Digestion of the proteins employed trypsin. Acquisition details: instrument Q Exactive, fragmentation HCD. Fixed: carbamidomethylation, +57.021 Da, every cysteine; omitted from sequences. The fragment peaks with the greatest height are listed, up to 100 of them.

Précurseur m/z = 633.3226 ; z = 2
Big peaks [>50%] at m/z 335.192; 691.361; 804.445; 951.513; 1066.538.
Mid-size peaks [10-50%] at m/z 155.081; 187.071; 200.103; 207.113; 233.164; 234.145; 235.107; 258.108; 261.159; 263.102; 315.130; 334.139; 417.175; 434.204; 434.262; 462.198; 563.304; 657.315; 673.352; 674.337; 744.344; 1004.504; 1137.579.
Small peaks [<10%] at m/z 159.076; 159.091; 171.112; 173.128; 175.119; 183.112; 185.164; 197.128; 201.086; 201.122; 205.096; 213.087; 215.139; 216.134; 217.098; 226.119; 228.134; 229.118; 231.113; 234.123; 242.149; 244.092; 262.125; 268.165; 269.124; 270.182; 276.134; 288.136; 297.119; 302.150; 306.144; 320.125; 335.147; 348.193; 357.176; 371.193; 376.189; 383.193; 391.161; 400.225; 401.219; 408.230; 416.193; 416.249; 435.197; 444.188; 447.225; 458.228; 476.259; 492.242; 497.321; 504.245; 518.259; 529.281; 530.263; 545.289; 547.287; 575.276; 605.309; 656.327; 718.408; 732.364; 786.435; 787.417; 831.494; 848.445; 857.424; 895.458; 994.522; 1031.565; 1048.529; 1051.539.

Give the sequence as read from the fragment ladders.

The precursor appears at m/z 633.3226 with charge 2+; its neutral mass is 1264.631 Da.

Here is the y series, read from the C-terminus and starting from water plus a proton (19.018):
y2 234.145: +215.127 = maybe K + S; order not shown
y3 335.192: +101.047 = T
y4 434.262: +99.070 = V
y5 563.304: +129.042 = E
y6 691.361: +128.057 = Q
y7 804.445: +113.084 = L/I
y8 951.513: +147.068 = F
y9 1066.538: +115.025 = D
y10 1137.579: +71.041 = A
The whole peptide (MH+) lies 128.06 above the last y ion, matching maybe Q, or A + G; order not shown

Start at 1.007 (a proton) and follow the b series from the N-terminus:
b? 200.103: +199.096 = maybe A + Q; order not shown
b? 315.130: +115.027 = D
b? 462.198: +147.068 = F
b? 575.276: +113.078 = L/I

That gives [gap 128.06]ADFLQEVT[gap 215.127]; these steps do not settle the rest. Each L may be isoleucine.

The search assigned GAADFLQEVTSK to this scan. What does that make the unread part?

- GA: calculated 128.059, observed 128.06
- SK: calculated 215.127, observed 215.127
Total: 1264.630 Da calculated, 1264.631 Da from the precursor.

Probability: 0.99
Assigned peaks:
159.076	int AD-CO
173.128	int VT-CO
183.112	int VT-H2O
187.071	int AD
200.103	b3
201.122	int VT
216.134	y2-H2O
229.118	int EV
233.164	int FL-CO
234.145	y2
235.107	int DF-CO
242.149	int LQ
258.108	int QE
261.159	int FL
263.102	int DF
297.119	b4-H2O
315.130	b4
334.139	int ADF
335.192	y3
357.176	int QEV
371.193	int LQE
376.189	int DFL
416.249	y4-H2O
434.204	a5
434.262	y4
444.188	b5-H2O
447.225	int ADFL
462.198	b5
476.259	y8++
504.245	int DFLQ
518.259	int FLQE
545.289	y5-H2O
547.287	a6
563.304	y5
575.276	b6
673.352	y6-H2O
674.337	y6-NH3
691.361	y6
786.435	y7-H2O
787.417	y7-NH3
804.445	y7
951.513	y8
1048.529	y9-H2O
1066.538	y9
1137.579	y10